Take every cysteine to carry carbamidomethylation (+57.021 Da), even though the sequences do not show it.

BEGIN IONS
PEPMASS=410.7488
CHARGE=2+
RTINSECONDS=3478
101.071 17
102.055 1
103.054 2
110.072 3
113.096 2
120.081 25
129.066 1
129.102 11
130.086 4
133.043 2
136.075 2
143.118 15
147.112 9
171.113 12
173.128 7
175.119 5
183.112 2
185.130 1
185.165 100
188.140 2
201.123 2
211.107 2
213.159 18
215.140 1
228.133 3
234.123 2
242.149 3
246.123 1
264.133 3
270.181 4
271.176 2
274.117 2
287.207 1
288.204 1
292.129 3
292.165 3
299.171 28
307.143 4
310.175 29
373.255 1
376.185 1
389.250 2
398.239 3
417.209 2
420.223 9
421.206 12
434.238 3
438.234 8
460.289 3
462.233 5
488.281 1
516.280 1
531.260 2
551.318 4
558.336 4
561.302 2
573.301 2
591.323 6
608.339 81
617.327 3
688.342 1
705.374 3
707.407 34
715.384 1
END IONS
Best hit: unidentified

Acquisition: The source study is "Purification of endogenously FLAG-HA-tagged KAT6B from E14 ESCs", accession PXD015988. The sample material stems from Mus musculus. Recorded for this sample: strain: E14 embryonic stem cells; material: nuclear extract; genotype: endogenous N-terminal FLAG-HA-tagged Kat6b; treatment: FLAG affinity purification, bait KAT6B; extract: anti-FLAG pull-down eluate, in-gel trypsin digest. Proteolytic enzyme: trypsin. Note that the data were acquired on Orbitrap Fusion Lumos with HCD fragmentation.